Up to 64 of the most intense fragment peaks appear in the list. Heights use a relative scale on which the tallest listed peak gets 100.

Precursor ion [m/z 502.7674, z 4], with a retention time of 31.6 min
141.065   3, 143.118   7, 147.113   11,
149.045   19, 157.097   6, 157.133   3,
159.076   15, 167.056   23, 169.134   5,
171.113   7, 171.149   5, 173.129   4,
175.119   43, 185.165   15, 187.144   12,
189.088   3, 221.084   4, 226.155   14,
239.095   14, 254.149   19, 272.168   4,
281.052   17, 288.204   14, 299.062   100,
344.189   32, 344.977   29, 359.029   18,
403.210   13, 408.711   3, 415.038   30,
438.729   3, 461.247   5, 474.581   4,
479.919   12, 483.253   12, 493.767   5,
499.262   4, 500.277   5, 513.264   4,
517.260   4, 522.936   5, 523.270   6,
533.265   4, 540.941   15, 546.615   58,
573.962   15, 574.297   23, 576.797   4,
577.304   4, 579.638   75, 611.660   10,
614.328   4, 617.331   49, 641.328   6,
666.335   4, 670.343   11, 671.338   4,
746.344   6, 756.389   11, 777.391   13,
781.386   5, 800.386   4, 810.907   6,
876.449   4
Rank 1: GTLVAEREKAHEGARPMR
Certainty: confident
Modified residues: none
Chemical formula: C83H142N30O26S
Monoisotopic mass: 2007.0432 Da
Precursor mass error: -1.4 ppm
Share of listed intensity explained: 40%
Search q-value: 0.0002
Neutral mass: 2007.040 Da
Order not shown by the fragments: G1-T2, E8-H11, G13-R15, P16-M17
Ions assigned: b2-H2O (141.07); b2 (159.08); y1 (175.12); b3-H2O (254.15); y6^2+ (344.19); y3 (403.21); y7^2+ (408.71); y12^3+ (479.92); y13^3+ (522.94); y13^3+ isotope (523.27); y14^3+ (546.62); y15^3+ (579.64); y16^3+ (617.33); y11^2+ (641.33); y6-NH3 (670.34); y14-NH3^2+ (810.91)

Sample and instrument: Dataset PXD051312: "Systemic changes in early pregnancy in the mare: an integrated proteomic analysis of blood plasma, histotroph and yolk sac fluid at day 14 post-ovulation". The sample under study is from Equus caballus. The protein sample was treated with trypsin for digestion. Precursor fragmentation: HCD.